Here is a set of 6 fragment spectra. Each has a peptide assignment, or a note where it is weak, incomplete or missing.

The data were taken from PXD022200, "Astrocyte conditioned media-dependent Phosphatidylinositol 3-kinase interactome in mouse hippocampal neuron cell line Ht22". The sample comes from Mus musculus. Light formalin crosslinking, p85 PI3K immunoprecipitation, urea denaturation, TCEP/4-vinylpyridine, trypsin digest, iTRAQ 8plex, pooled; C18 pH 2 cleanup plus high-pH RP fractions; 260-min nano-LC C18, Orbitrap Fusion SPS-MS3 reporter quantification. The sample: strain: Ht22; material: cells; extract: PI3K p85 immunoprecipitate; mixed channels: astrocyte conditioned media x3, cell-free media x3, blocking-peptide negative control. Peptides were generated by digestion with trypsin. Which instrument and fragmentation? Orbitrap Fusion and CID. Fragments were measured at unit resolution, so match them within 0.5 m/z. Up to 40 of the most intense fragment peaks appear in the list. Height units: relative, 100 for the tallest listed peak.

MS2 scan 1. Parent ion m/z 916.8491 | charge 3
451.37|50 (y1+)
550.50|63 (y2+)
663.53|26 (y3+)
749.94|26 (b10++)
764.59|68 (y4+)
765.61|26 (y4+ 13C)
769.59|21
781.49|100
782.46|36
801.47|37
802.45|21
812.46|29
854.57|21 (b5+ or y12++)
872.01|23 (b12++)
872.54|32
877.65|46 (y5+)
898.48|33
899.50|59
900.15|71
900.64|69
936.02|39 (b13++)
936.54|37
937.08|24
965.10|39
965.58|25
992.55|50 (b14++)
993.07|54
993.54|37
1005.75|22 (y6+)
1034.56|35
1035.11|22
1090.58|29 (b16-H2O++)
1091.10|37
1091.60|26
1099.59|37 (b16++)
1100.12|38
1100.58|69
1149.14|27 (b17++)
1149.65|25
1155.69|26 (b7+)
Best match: [+304.2054]-VISHIWDNNN[+0.9840]PFQITLVK[+304.2054] picked at isotope +1 0.40 / [+304.2054]-VISHIWDN[+0.9840]NNPFQITLVK[+304.2054] picked at isotope +1 0.40
Taxon: Mus musculus

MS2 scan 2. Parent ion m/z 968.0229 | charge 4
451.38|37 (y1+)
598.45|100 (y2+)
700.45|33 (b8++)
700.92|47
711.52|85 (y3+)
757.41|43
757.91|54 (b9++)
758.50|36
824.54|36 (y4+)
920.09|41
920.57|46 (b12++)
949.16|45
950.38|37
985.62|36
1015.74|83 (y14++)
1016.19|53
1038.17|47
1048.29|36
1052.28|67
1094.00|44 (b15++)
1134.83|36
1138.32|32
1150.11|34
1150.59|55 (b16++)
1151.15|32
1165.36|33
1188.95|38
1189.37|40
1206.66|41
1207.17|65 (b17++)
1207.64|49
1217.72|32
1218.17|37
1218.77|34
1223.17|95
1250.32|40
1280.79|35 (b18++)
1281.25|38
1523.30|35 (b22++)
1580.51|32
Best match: [+304.2054]-RPLWLNWEN[+0.9840]PDIMSELLFQNNEIIFK[+304.2054] 0.30 / [+304.2054]-RPLWLN[+0.9840]WENPDIMSELLFQNNEIIFK[+304.2054] 0.25 / [+304.2054]-RPLWLNWENPDIMSELLFQN[+0.9840]NEIIFK[+304.2054] 0.10 / [+304.2054]-RPLWLNWENPDIMSELLFQNN[+0.9840]EIIFK[+304.2054] 0.05

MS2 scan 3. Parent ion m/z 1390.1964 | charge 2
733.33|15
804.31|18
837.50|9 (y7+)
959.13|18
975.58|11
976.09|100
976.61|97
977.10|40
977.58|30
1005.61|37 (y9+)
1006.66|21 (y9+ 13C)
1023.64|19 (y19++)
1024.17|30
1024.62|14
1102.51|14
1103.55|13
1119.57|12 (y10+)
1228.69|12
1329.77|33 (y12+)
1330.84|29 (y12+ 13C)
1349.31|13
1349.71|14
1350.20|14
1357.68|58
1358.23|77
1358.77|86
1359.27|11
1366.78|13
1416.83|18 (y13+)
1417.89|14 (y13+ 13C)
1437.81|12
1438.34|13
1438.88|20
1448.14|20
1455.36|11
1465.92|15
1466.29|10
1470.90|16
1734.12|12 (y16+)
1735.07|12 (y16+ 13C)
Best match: QPDFMDALQGFLSPLNPAHQLGNLR 0.90
Mass error: -4.6 ppm | Taxon: Mus musculus | Residues whose order the peaks leave open: Q1-D6, A7-Q9, G10-L12, P14-L15, P17-A18, H19-R25

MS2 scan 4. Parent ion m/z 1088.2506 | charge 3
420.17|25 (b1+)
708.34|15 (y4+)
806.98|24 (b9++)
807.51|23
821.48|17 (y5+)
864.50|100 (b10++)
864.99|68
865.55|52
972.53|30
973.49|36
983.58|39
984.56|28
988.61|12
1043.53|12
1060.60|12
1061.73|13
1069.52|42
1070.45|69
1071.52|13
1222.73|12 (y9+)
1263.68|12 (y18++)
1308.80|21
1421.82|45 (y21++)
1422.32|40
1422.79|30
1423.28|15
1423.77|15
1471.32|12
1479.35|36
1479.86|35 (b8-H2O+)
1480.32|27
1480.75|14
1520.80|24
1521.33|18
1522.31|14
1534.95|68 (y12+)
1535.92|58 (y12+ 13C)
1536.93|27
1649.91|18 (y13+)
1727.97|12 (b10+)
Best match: [+304.2054]-N[+0.9840]GFIQSLK[+304.2054]DDPSQSTNVLGEAK[+304.2054] picked at isotope +1 0.50 / [+304.2054]-N[+0.9840]GFIQSLK[+304.2054]DDPSQ[+0.9840]STNVLGEAK[+304.2054] 0.25

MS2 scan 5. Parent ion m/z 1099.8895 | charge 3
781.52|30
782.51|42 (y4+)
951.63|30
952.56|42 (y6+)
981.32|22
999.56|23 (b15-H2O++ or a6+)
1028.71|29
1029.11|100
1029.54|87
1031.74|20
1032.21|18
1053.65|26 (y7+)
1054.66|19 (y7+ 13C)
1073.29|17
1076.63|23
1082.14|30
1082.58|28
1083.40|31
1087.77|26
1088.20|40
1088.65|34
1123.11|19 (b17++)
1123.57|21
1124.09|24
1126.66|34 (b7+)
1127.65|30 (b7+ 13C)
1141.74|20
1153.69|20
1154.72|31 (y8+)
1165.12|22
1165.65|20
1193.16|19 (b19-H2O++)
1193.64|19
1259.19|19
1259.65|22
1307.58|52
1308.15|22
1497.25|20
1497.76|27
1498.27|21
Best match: [+304.2054]-YFPDVTVTWEVDGTTQTTGIEN[+0.9840]SK[+304.2054] 0.40 / [+304.2054]-YFPDVTVTWEVDGTTQ[+0.9840]TTGIENSK[+304.2054] 0.10

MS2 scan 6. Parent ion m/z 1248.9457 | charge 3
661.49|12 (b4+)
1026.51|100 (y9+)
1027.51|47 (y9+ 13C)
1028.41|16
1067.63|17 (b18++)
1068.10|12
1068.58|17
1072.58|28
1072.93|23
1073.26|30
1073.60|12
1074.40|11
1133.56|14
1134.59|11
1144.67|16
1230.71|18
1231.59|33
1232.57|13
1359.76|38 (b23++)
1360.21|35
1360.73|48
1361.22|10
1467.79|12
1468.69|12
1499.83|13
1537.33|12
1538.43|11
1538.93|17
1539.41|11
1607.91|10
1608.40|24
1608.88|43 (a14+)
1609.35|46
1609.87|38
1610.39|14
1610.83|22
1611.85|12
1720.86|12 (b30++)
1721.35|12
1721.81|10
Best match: [+304.2054]-GSLVALGFSDGQEARPEDIGWLN[+0.9840]GYNETTGER picked at isotope +1 0.55